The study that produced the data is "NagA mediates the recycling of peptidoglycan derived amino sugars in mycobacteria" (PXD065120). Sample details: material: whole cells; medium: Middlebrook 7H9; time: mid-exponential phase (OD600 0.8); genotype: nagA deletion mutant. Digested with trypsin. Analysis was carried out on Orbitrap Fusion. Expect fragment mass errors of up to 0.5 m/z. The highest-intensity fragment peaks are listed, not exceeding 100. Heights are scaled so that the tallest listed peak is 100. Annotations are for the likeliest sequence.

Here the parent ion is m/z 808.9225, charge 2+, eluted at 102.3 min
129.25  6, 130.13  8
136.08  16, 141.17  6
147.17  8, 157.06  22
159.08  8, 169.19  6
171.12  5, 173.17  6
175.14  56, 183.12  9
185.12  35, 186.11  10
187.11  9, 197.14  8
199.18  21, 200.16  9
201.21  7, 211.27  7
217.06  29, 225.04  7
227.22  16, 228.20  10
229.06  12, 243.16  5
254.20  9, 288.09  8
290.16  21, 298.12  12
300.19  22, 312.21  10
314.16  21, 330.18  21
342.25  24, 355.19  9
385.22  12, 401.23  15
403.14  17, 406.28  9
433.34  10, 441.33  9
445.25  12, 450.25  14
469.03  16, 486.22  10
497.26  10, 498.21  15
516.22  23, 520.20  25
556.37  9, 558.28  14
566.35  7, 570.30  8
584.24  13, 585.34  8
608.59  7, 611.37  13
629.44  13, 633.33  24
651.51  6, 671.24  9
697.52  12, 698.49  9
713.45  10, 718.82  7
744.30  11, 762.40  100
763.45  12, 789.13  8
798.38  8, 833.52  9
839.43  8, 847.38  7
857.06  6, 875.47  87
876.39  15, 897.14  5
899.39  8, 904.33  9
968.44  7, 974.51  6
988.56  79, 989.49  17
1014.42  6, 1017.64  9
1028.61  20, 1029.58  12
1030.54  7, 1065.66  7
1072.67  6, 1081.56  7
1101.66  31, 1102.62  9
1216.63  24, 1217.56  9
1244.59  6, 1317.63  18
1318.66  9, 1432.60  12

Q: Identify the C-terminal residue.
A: Residue: arginine (R).

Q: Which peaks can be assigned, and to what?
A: 762.40 (y6), 875.47 (y7), 988.56 (y8), 175.14 (y1), 185.12 (b2), 1101.66 (y9), 520.20 (y4), 633.33 (y5), 1216.63 (y10), 516.22 (b5), 157.06 (a2 or y1-H2O), 300.19 (b3), 290.16 (y2), 1317.63 (y11), 989.49 (y8+i), 498.21 (b5-H2O), 876.39 (y7+i), 401.23 (b4), 629.44 (b6), 611.37 (b6-H2O), 763.45 (y6+i), 1432.60 (y12), 1102.62 (y9+i), 1217.56 (y10+i), 1318.66 (y11+i)

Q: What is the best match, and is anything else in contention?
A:
1. LADTDLLIEITEDR [high]

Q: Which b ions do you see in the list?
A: b2, b3, b4, b5 and b6.